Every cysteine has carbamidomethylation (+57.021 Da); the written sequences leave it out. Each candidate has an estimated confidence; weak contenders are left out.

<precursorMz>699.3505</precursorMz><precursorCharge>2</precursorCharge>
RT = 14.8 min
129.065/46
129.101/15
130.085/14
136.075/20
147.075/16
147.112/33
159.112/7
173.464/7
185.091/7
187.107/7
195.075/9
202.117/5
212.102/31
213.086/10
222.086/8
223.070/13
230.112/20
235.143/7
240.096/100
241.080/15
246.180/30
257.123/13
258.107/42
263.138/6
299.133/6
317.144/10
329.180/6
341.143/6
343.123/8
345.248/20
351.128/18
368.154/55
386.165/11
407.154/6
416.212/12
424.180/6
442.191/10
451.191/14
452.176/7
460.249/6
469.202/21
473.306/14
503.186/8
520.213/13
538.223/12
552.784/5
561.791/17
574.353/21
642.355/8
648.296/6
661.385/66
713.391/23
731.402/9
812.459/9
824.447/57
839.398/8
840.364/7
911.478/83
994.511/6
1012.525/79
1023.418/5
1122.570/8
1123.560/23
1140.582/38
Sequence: EQQTSYSTQVVK 99%
Chemical formula: C59H96N16O23
Monoisotopic mass: 1396.6834 Da
Mass error: +2.2 ppm
Share of listed intensity explained: 70%
Cleavage: one end was not made by the enzyme
Residues the ladder does not order: E1-Q2
Peaks accounted for: 129.101 [y1-H2O]; 130.085 [y1-NH3]; 136.075 [imm(Y)]; 147.112 [y1]; 230.112 [a2]; 240.096 [b2-H2O]; 241.080 [b2-NH3]; 246.180 [y2]; 257.123 [internal-QQ]; 258.107 [b2]; 299.133 [internal-QTS-H2O]; 317.144 [internal-QTS]; 329.180 [internal-TQV]; 345.248 [y3]; 368.154 [b3-H2O]; 386.165 [b3]; 416.212 [internal-STQV]; 469.202 [b4-H2O]; 473.306 [y4]; 561.791 [y10-H2O++]; 574.353 [y5]; 661.385 [y6]; 824.447 [y7]; 911.478 [y8]; 994.511 [y9-H2O]; 1012.525 [y9]; 1122.570 [y10-H2O]; 1123.560 [y10-NH3]; 1140.582 [y10]

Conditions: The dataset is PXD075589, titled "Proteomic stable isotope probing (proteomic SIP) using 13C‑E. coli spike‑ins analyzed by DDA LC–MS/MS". Experimental condition: organism: mouse gut microbiome with Escherichia coli spike-in; material: feces peptides spiked with E. coli peptides; treatment: 13C-labeled E. coli peptide spike-in; dose: 50 atom% 13C. Digestion: trypsin. Instrument: Orbitrap Fusion (fragmentation by HCD).